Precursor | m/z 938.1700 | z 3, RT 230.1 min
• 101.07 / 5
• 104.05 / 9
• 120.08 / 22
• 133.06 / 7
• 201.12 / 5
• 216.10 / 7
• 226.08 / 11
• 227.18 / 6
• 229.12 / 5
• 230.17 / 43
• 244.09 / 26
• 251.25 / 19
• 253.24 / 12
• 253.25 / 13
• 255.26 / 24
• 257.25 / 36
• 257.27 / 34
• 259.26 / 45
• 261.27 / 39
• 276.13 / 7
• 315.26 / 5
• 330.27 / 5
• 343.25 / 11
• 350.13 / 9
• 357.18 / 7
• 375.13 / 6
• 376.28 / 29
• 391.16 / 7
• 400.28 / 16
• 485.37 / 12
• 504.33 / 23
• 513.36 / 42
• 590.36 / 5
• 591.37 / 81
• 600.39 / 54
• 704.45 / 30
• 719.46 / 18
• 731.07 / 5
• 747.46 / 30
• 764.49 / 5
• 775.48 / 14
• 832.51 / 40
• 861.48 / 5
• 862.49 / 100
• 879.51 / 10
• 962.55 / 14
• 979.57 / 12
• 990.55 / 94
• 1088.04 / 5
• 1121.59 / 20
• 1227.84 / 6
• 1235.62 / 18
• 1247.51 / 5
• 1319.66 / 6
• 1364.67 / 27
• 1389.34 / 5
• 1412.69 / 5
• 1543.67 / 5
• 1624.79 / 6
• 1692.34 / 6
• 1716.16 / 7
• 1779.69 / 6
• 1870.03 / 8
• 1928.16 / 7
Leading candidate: [+229.1629]-LGISFDQMNELLDQFGAISQK[+229.1629], probability 99%
Mods: a TMT 6/10/11-plex tag on the N-terminus and a TMT 6/10/11-plex tag on K21
Elemental formula: C120[13C]8H204N28[15N]2O38S
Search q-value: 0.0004
Order not shown by the fragments: L11-Q14
Identified fragments: 376.28 -> y1, 504.33 -> y2, 591.37 -> y3, 704.45 -> y4, 775.48 -> y5, 832.51 -> y6, 979.57 -> y7, 343.25 -> b1, 400.28 -> b2, 513.36 -> b3, 600.39 -> b4, 747.46 -> b5, 862.49 -> b6, 990.55 -> b7, 1121.59 -> b8, 1235.62 -> b9, 1364.67 -> b10, 962.55 -> y7-NH3, 315.26 -> a1, 485.37 -> a3, 719.46 -> a5, 201.12 -> int IS, 216.10 -> int SQ, 227.18 -> int LL, 229.12 -> int LD, 244.09 -> int DQ, 276.13 -> int QF, 350.13 -> int SFD, 357.18 -> int NEL, 375.13 -> int DQM, 391.16 -> int FDQ, 101.07 -> Imm-Q, 104.05 -> Imm-M, 120.08 -> Imm-F, 230.17 -> tag ion

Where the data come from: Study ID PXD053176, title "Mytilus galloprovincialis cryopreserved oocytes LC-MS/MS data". The sample was prepared from Mytilus galloprovincialis. Conditions of this sample: material: oocytes; multiplexed conditions: seawater control, DMSO 1.5 M, ethylene glycol 1.5 M, each cryoprotectant with flash freezing or monitored slow freezing; fraction: 8. Cleaved with trypsin. For these measurements the instrument was LTQ Orbitrap Elite.